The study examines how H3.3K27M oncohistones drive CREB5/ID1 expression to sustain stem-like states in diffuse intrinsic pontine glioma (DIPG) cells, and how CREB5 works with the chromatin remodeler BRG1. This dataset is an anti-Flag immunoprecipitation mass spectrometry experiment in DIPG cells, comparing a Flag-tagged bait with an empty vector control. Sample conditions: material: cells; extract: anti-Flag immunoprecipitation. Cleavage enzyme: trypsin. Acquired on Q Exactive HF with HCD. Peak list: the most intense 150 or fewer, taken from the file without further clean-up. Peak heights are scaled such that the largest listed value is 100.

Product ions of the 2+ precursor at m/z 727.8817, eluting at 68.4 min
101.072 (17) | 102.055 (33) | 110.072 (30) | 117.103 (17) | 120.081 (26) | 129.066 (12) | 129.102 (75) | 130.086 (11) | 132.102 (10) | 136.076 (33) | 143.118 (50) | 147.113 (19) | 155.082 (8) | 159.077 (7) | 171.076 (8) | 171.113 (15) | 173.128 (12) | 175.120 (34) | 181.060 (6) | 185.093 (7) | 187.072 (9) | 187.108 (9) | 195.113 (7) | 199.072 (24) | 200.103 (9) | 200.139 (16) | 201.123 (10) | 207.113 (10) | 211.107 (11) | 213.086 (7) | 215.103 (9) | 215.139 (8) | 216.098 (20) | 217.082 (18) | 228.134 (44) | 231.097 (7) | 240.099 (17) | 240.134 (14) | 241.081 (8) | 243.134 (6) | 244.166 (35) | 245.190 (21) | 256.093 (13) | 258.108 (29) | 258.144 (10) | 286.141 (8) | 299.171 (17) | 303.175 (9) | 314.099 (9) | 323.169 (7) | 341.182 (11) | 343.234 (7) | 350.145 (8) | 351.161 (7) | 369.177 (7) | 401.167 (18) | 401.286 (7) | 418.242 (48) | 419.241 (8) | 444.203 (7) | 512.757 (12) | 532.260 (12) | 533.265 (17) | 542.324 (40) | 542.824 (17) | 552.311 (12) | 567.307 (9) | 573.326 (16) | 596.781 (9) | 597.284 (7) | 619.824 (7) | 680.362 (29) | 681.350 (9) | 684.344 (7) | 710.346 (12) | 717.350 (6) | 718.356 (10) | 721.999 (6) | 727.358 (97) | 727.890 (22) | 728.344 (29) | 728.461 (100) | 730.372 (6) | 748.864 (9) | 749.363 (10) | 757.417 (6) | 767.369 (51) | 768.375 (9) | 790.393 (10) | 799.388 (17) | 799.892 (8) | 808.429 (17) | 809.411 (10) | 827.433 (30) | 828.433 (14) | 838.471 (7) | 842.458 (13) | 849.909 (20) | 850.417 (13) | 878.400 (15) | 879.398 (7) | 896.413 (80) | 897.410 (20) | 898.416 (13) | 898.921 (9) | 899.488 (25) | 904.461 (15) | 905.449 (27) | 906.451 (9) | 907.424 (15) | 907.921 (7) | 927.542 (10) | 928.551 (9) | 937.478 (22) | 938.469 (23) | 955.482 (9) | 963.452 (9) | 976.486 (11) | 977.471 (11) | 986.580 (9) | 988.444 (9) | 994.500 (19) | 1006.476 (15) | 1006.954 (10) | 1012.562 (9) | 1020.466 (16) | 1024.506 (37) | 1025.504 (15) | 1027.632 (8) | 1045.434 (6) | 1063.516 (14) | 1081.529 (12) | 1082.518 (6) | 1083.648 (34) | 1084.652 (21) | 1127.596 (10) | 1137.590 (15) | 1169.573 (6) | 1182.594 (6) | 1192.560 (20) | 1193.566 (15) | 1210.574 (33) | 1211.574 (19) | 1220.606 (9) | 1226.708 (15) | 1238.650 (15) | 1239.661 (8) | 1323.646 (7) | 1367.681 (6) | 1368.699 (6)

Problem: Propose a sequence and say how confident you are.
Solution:
- LSTHLQQEGSELL [very strong]

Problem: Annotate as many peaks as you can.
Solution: y1 at 132.102, y2 at 245.190, b2 at 201.123, b5 at 552.311, b6 at 680.362, b7 at 808.429, b8 at 937.478, b9 at 994.500, b10 at 1081.529, b11 at 1210.574, b12 at 1323.646, b9-H2O at 976.486, b9-NH3 at 977.471, b10-H2O at 1063.516, b10-H2O++ at 532.260, b11-H2O at 1192.560, b11-H2O++ at 596.781, a2 at 173.128, Imm-Q at 101.072, Imm-E at 102.055, Imm-H at 110.072, b11-H2O++ M+1 at 597.284, b11-H2O M+1 at 1193.566, b11 M+1 at 1211.574

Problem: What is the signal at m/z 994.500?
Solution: It is b9 at m/z 994.500: the first 9 residues (LSTHLQQEG), charge 1+.

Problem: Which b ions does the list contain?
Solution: b2, b5, b6, b7, b8, b9, b10, b11 and b12.

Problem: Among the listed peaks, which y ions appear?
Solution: y1 and y2.

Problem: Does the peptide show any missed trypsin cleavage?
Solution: Count: 0.